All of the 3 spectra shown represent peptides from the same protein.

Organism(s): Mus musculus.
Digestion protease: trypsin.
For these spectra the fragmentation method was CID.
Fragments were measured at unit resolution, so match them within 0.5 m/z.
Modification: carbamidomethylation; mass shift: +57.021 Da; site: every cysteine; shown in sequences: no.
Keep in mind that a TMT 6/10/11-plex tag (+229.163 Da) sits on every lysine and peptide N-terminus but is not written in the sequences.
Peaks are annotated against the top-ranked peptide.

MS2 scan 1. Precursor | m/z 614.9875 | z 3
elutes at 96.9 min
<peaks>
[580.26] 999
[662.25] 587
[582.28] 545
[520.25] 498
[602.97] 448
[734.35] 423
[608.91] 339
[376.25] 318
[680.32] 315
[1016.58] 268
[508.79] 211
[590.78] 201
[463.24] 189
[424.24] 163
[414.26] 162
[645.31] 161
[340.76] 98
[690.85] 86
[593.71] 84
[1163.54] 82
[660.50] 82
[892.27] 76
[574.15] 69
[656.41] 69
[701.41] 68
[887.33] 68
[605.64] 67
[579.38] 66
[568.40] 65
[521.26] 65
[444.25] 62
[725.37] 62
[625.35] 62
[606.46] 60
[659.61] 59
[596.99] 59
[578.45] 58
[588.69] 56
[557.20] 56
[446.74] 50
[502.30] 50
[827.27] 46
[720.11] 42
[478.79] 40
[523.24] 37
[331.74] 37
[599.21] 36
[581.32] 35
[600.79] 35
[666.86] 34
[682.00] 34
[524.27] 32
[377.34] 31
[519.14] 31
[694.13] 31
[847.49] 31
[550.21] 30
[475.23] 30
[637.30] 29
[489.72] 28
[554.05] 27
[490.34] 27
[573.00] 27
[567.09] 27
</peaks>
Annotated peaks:
376.25 → y1 +K
463.24 → y2 +S
520.25 → y3 +G
680.32 → y4 +C
340.76 → y4²⁺
414.26 → y5²⁺ +F
478.79 → y6²⁺ +E
701.41 → b4
444.25 → b6²⁺ +GE
1016.58 → b7 +E
508.79 → b7²⁺
1163.54 → b8 +F
582.28 → b8²⁺
662.25 → b9²⁺ +C
690.85 → b10²⁺ +G
734.35 → b11²⁺ +S
502.30 → y3-H2O
608.91 → prec-H2O³⁺
377.34 → y1 isotope
521.26 → y3 isotope
Possible peptides:
- LMQVGEEFCGSK - confident

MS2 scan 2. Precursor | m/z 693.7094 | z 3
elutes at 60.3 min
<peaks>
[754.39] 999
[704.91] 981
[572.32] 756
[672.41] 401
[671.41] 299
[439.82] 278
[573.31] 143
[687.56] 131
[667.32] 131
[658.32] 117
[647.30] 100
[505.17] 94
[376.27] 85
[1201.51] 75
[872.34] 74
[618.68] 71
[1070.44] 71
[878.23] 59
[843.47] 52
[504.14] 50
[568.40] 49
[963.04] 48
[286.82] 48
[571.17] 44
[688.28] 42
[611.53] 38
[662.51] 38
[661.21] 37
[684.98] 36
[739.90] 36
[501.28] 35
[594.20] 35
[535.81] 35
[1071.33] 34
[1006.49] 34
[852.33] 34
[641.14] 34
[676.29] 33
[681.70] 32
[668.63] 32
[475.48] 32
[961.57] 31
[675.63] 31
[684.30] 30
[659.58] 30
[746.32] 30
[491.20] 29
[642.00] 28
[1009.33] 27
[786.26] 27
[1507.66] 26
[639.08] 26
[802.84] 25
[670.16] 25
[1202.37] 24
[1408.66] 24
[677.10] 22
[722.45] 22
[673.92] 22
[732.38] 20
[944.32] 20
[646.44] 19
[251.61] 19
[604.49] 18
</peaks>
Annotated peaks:
376.27 → y1 +K
572.32 → y3 +PV
286.82 → y3²⁺
671.41 → y4 +V
843.47 → y6 +GD
1201.51 → y9 +EQT
501.28 → b2 +RD
439.82 → b5²⁺ +YVD
568.40 → b7²⁺ +EQ
618.68 → b8²⁺ +T
1408.66 → b10 +GD
704.91 → b10²⁺
1507.66 → b11 +V
754.39 → b11²⁺
802.84 → b12²⁺ +P
852.33 → b13²⁺ +V
746.32 → b4-NH3
647.30 → b9²⁺ or b3-NH3
687.56 → prec-H2O³⁺
573.31 → y3 isotope
1202.37 → y9 isotope
Possible peptides:
- RDYVDEQTGDVPVK - confident

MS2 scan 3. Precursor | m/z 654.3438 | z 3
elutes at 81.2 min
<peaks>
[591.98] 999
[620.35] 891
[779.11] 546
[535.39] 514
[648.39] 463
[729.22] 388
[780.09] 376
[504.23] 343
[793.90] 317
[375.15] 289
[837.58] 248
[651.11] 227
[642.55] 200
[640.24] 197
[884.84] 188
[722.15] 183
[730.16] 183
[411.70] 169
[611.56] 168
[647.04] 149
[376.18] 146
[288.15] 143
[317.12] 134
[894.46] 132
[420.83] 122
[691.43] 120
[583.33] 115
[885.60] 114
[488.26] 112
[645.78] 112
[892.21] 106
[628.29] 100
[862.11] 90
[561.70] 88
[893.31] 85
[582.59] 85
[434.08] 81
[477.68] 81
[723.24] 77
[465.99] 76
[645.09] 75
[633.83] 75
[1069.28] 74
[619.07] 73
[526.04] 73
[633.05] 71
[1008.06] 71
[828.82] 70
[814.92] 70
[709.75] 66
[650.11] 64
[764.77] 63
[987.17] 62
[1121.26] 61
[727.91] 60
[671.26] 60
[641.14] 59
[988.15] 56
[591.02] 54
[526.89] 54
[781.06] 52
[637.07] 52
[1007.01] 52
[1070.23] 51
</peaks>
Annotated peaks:
288.15 → y2 +LR
375.15 → y3 +S
504.23 → y4 +E
651.11 → y5 +F
722.15 → y6 +A
561.70 → y10²⁺
317.12 → b1 +S
640.24 → b4 +PPE
420.83 → b6²⁺ +SL
477.68 → b7²⁺ +N
535.39 → b8²⁺ +D
591.98 → b9²⁺ +L
620.35 → b10²⁺ +G
729.22 → b12²⁺ +AF
793.90 → b13²⁺ +E
837.58 → b14²⁺ +S
884.84 → b15-H2O²⁺
648.39 → prec-H2O³⁺
641.14 → b4 isotope
723.24 → y6 isotope
Possible peptides:
- SPPESLNDLGAFESLR - confident

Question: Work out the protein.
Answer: Syndetin (Vps50, Q8CI71).

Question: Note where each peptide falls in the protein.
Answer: SPPESLNDLGAFESLR (15-30), LMQVGEEFCGSK (422-433), RDYVDEQTGDVPVK (569-582).

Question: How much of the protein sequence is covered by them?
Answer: 42 of its 964 residues (4%).